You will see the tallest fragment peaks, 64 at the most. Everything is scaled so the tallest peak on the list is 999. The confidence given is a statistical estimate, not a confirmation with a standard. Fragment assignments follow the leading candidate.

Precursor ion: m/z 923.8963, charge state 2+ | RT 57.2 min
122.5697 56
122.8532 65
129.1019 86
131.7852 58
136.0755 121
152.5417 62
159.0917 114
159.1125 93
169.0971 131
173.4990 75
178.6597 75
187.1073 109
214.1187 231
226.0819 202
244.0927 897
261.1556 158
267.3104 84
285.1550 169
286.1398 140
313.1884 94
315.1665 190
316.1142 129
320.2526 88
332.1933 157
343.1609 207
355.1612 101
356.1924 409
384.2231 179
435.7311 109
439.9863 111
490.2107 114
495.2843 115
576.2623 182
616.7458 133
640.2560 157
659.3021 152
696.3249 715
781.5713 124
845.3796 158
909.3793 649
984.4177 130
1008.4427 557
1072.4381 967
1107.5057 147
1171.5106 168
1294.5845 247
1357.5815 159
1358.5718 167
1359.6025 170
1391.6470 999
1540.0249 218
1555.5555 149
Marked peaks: y2 +NK (261.1556) | y3 +A (332.1933) | y5 +ED (576.2623) | y7 +WM[+15.9949] (909.3793) | y8 +Y (1072.4381) | y9 +V (1171.5106) | y11 +DA (1357.5815) | b5 (490.2107) | y1-H2O (129.1019) | y3-NH3 (315.1665) | y6-CH4SO (659.3021) | y7-CH4SO (845.3796) | y8-CH4SO (1008.4427) | y9-CH4SO (1107.5057) | b3-H2O (244.0927) | b4-H2O (343.1609) | internal-DAV (286.1398) | internal-EDA (316.1142) | imm(Y) (136.0755) | imm(W) (159.0917)
Leading candidate: SSSVEDAVYWM[+15.9949]EDANK
Probability: 0.90
Lower-ranked matches: nothing close
Modified residues: oxidation on M11
Molecular formula: C78H115N19O31S
Explained intensity: 48%
Backbone bonds with an ion: 7 of 15
Protein: NAD(P) transhydrogenase subunit beta (THSYN_28155, A0A2K8UFV7)
Neutral mass: 1845.778 Da
Stretches of unproven order: S1-E5, D6-A7, W10-M11, E12-D13, N15-K16

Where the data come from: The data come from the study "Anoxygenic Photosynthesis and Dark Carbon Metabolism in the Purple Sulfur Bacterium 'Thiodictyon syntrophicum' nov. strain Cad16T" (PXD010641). Source species: Candidatus Thiodictyon syntrophicum str. Cad16. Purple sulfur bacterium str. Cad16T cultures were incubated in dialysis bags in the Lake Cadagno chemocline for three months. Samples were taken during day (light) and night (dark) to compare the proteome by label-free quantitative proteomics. Recorded for this sample: strain: Cad16T; genome: GCA_002813775.1; material: cells from in situ dialysis bag culture; medium: autotrophic Pfennig's medium II; setting: Lake Cadagno chemocline, in situ. The digesting enzyme was trypsin. Spectra from Q Exactive, fragmentation method HCD.